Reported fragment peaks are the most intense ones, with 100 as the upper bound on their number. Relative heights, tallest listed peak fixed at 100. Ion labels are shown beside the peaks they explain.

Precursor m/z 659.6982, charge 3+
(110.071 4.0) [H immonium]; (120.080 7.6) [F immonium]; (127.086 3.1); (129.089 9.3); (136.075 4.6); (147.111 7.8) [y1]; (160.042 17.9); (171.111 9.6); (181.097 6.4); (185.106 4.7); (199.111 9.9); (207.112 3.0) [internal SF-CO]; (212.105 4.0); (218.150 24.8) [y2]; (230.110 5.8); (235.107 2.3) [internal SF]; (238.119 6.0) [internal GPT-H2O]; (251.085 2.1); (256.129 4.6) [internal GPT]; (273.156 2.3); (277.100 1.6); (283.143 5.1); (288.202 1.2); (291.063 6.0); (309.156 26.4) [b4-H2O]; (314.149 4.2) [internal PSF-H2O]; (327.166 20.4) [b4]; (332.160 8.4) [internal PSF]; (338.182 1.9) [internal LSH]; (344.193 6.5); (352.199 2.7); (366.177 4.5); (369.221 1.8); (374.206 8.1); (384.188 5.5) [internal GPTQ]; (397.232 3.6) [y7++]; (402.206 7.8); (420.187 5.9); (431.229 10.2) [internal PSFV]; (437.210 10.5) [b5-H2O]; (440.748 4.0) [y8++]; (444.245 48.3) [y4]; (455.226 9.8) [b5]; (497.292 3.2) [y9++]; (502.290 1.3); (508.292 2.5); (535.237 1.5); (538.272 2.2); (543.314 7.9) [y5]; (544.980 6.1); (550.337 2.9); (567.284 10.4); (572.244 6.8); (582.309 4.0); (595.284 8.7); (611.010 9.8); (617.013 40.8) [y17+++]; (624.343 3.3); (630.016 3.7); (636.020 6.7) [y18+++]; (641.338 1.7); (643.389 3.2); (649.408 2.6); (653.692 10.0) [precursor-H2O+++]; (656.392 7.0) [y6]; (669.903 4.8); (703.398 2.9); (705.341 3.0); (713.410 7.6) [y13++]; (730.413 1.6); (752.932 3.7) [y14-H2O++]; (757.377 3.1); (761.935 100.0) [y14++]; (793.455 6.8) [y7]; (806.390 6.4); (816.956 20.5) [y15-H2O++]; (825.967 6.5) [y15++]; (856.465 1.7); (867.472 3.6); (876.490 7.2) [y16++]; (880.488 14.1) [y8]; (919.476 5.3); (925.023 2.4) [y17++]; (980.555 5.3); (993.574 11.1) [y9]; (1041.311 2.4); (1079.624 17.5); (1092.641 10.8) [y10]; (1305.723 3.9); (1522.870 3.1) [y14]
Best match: AGPTQPSFVVLSHLVPEAK
ID confidence: 99%
Close rivals: -
Elemental formula: C91H145N23O26; Error: -0.2 ppm; Explained intensity: 65%; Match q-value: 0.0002; Protein: CYTOSOL_AP domain-containing protein (HPBE_LOCUS12175, A0A183FV74)

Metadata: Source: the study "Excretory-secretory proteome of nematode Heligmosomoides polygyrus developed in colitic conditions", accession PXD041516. The biological source of the sample is Heligmosomoides polygyrus bakeri. The protease used was trypsin. The data come from LTQ Orbitrap Elite.